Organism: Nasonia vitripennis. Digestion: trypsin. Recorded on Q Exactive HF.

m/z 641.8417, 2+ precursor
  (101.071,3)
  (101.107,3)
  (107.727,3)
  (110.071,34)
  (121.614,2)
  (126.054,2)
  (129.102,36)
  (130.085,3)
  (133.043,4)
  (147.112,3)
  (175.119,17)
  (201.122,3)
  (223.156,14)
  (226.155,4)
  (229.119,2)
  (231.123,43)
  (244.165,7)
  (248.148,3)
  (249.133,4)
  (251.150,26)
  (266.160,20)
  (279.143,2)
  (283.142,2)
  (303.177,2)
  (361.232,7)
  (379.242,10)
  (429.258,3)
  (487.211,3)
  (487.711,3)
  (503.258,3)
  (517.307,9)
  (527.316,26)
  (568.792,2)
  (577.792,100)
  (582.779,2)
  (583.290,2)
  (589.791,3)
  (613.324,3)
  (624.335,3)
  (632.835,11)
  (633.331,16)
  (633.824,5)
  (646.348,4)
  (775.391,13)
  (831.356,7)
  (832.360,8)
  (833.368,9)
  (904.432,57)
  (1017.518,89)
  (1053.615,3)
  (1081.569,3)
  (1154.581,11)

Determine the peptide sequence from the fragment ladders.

Neutral mass 1281.669 Da (precursor m/z 641.8417, 2+).

Stepping through the y ions from the C-terminus, beginning from water plus a proton (19.018):
y1 175.119: +156.101 = R
y2 303.177: +128.058 = Q
y4 517.307: +214.130 = possibly L/I + T
y5 646.348: +129.041 = E
y6 775.391: +129.043 = E
y7 904.432: +129.041 = E
y8 1017.518: +113.086 = L/I
y9 1154.581: +137.063 = H
Remainder from the last y ion to MH+: 128.10 = K

b ladder from the N-terminus, baseline proton = 1.007:
b2 266.160: +265.153 = possibly H + K
b3 379.242: +113.082 = L/I

Sequence with mass gaps: KHLEEE[gap 214.130]QR. L stands for leucine or isoleucine, which have the same mass.

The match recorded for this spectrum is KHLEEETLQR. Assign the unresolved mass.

TL weighs 214.132, for the gap of 214.130.
Its calculated mass is 1281.668 Da, and the precursor gives 1281.669.

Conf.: very strong
Marked peaks: 175.12 [y(1)+ +R]; 303.18 [y(2)+ +Q]; 517.31 [y(4)+ +TL]; 646.35 [y(5)+ +E]; 775.39 [y(6)+ +E]; 904.43 [y(7)+ +E]; 1017.52 [y(8)+ +L]; 1154.58 [y(9)+ +H]; 577.79 [y(9)++]; 266.16 [b(2)+ +KH]; 379.24 [b(3)+ +L]; 248.15 [b(2)-H2O+]; 249.13 [b(2)-NH3+]; 361.23 [b(3)-H2O+]; 101.11 [a(1)+]; 632.84 [prec-H2O++]; 633.33 [prec-NH3++]; 223.16 [int HL-CO]; 251.15 [int HL]; 101.07 [immonium Q]; 110.07 [immonium H]